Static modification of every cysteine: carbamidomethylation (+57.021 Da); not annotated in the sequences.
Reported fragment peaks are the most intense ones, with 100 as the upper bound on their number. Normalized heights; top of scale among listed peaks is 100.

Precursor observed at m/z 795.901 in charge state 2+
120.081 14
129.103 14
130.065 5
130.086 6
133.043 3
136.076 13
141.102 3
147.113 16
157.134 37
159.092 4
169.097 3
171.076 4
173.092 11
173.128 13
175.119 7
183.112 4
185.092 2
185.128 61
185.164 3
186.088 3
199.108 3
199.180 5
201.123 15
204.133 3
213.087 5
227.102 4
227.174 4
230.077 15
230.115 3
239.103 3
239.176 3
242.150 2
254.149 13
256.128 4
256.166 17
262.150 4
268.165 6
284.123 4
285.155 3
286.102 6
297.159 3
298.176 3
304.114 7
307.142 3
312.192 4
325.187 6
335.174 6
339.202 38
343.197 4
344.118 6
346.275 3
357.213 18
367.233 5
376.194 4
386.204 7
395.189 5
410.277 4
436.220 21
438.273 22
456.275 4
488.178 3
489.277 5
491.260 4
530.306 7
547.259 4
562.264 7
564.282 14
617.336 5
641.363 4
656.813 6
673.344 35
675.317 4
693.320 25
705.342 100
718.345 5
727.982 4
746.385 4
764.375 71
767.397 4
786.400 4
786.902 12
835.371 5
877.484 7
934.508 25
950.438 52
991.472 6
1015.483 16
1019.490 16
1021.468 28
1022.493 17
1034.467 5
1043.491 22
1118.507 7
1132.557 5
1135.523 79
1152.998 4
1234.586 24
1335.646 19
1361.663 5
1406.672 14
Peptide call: ALATVNAWAEQTGMK 99%
Monoisotopic mass: 1589.7872 Da
Backbone bonds with an ion: 11 of 14
Protein's organism: Homo sapiens
Residues the ladder does not order: A1-L2, W8-A9, G13-M14
Identified fragments: 129.103 y1-H2O, 130.086 y1-NH3, 147.113 y1, 157.134 a2, 159.092 immonium W, 173.092 int AT, 173.128 int TV-CO, 183.112 int TV-H2O, 185.128 b2, 186.088 int NA, 201.123 int TV, 230.115 int QT, 256.166 b3, 285.155 int VNA, 335.174 y3, 339.202 b4-H2O, 357.213 b4, 386.204 int ATVN, 436.220 y4, 438.273 b5-H2O, 456.275 b5, 547.259 y5-NH3, 564.282 y5, 641.363 b7, 675.317 y6-H2O, 693.320 y6, 786.902 precursor-H2O 2+, 950.438 y8, 1021.468 y9, 1118.507 y10-NH3, 1135.523 y10, 1234.586 y11, 1335.646 y12, 1406.672 y13

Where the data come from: Taxonomy: Homo sapiens. Recorded for this sample: material: peripheral blood mononuclear cell nuclear extract; treatment: none (nuclear proteome); extract: nuclear extract, FASP digest; method: label-free, SAX fractionation; fraction: SAX pH 8. Fragmented by HCD.